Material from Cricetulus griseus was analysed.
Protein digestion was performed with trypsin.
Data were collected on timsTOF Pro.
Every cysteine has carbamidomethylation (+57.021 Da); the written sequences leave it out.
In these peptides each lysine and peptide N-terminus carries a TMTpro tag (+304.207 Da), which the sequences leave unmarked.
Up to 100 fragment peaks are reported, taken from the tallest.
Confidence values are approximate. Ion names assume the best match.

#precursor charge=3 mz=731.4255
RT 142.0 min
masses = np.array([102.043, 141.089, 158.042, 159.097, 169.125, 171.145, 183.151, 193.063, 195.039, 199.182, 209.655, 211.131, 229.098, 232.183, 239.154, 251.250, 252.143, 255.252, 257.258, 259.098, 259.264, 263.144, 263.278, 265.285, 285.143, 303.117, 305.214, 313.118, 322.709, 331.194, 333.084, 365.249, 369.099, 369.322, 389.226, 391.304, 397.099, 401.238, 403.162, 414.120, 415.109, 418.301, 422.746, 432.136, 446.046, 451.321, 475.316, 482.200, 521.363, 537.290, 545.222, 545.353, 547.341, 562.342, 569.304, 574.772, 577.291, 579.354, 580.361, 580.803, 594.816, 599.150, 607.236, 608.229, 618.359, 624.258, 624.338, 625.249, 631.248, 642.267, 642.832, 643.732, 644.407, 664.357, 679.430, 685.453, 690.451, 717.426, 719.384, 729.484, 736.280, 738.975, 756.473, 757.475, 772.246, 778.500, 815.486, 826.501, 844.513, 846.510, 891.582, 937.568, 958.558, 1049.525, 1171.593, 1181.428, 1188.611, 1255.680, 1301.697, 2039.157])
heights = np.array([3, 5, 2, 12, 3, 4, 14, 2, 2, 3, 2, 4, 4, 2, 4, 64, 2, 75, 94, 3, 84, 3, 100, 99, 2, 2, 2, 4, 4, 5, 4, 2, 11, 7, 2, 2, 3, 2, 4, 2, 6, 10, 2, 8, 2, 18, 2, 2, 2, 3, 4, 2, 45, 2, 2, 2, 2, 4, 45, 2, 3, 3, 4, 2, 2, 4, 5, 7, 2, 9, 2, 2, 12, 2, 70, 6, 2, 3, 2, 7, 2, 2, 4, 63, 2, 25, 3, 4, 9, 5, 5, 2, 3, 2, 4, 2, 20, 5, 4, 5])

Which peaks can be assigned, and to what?
451.321 y1+ +K
580.361 y2+ +E
679.430 y3+ +V
778.500 y4+ +V
891.582 y5+ +L
418.301 b1+ +L
547.341 b2+ +E
757.475 b4+ +PI
844.513 b5+ +S
958.558 b6+ +N
1188.611 b8+ +DD
1301.697 b9+ +L
562.342 y2-H2O+
826.501 b5-H2O+
1171.593 b8-NH3+
729.484 a4+
432.136 internal SNDD
305.214 intact tag

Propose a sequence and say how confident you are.
- LEPISNDDLLVVEK (0.99)

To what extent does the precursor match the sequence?
The deviation from the calculated m/z of 731.4272 is -2.3 ppm.